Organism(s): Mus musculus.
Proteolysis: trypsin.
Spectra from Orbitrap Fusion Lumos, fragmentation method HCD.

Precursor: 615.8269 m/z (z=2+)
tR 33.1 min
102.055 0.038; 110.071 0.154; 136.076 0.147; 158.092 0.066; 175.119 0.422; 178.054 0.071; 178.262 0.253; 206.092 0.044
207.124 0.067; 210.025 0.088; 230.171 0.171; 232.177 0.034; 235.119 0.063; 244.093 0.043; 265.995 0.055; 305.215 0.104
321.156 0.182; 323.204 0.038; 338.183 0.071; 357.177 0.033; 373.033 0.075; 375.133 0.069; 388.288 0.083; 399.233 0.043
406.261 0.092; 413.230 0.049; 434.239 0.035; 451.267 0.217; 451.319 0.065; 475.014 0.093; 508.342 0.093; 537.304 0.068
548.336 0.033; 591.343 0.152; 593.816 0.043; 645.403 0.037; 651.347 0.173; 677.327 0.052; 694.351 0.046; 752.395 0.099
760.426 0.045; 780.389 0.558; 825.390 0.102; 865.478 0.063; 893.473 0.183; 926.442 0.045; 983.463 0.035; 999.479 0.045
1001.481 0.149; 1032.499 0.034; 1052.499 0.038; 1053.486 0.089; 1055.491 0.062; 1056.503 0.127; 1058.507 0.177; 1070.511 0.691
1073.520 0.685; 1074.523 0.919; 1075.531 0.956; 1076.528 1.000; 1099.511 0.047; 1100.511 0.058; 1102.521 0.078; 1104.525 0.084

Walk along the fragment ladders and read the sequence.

Since the precursor at m/z 615.8269 has charge 2+, its neutral mass is 1229.639 Da.

y ions: C-terminus first, starting mass water plus a proton (19.018):
y1 175.119: +156.101 = R
y2 338.183: +163.064 = Y
y3 451.267: +113.084 = L/I
y5 694.351: +243.084 = possibly D + Q, or E + N, or G + W (order not shown)
y6 825.390: +131.039 = M
Spacing between the final y ion and MH+: 405.26 = T with the terminal +304.21

Beginning at a proton (1.007), read the b ions from the N-terminus:
b1 406.261: +405.254 = T with the terminal +304.21
b2 537.304: +131.043 = M
b3 651.347: +114.043 = N
b4 780.389: +129.042 = E
b5 893.473: +113.084 = L/I
Gap from the last b ion to MH+ - H2O: 319.16 = possibly R + Y (order not shown)

Result: (tmtpro)-TMNEIYR, 1229.640 Da (calculated). Note that the steps do not separate L from I.

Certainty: high
What each peak is:
102.055 → E immonium
136.076 → Y immonium
158.092 → y1-17
175.119 → y1
305.215 → tag ion
321.156 → y2-17
338.183 → y2
357.177 → int NEI
375.133 → int MNE
406.261 → b1
434.239 → y3-17
451.267 → y3
537.304 → b2
651.347 → b3
677.327 → y5-17
694.351 → y5
752.395 → a4
780.389 → b4
825.390 → y6
865.478 → a5
893.473 → b5